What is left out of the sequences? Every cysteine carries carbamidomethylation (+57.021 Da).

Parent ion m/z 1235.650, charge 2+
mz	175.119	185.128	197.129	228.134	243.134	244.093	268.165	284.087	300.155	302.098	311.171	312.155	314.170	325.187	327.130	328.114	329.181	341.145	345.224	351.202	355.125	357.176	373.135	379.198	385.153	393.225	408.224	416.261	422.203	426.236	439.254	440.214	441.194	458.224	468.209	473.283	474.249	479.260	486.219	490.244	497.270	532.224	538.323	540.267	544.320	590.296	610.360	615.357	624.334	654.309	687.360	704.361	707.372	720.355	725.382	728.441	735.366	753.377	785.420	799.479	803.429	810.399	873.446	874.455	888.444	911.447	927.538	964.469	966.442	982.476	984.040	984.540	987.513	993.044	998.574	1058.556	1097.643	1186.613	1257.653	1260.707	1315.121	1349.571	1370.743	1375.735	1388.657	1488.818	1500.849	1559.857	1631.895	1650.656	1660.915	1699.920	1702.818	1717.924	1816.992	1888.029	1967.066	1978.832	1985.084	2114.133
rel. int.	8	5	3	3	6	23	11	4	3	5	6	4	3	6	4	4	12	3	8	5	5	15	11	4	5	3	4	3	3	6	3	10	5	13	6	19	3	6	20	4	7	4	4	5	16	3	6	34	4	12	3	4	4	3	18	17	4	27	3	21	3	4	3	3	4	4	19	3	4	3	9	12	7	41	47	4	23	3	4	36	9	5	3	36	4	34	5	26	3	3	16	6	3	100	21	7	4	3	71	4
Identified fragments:
* 175.12 = y1
* 345.22 = y3
* 416.26 = y4
* 473.28 = y5
* 544.32 = y6
* 615.36 = y7
* 728.44 = y8
* 799.48 = y9
* 927.54 = y10
* 998.57 = y11
* 1097.64 = y12
* 1260.71 = y13
* 1375.74 = y14
* 1488.82 = y15
* 1559.86 = y16
* 1660.92 = y17
* 1717.92 = y18
* 1816.99 = y19
* 1888.03 = y20
* 1985.08 = y21
* 993.04 = y21^2+
* 2114.13 = y22
* 244.09 = b3
* 357.18 = b4
* 486.22 = b5
* 654.31 = b7
* 753.38 = b8
* 810.40 = b9
* 911.45 = b10
* 982.48 = b11
* 1699.92 = y18-18
* 1967.07 = y21-18
* 984.04 = y21-18^2+
* 984.54 = y21-17^2+
* 468.21 = b5-18
* 735.37 = b8-18
* 964.47 = b11-18
* 329.18 = a4
* 458.22 = a5
* 725.38 = a8
* 185.13 = internal AL
* 228.13 = internal AVG
* 243.13 = internal LE
* 268.17 = internal PAV
* 300.16 = internal DAL
* 314.17 = internal ALE
* 325.19 = internal PAVG
* 426.24 = internal PAVGT
* 497.27 = internal PAVGTA
Hits: {"GDALEPAVGTALDYVAQAIAAGAGLR": "99%"}
Elemental formula: C108H176N30O36; Theoretical neutral mass: 2469.2864 Da; Intensity explained: 80%; Bond coverage: 22 of 25; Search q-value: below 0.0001; Source protein: hydroxymethylpyrimidine kinase (thiD, Q0KF26); Location: 247-272; Precursor neutral mass: 2469.285 Da

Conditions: Origin (species): Cupriavidus necator H16. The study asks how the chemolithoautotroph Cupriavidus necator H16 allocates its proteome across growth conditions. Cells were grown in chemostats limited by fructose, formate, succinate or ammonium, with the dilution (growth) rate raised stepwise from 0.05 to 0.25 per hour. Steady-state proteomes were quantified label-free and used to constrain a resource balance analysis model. Sample details: strain: H16 (DSM 428); genome: GCA_000009285.2; material: whole cells; setting: chemostat steady state; medium: minimal medium, ammonium limitation (fructose carbon source); dilution rate: 0.20 per hour. Digestion: trypsin. Instrument: Q Exactive HF (fragmentation by HCD).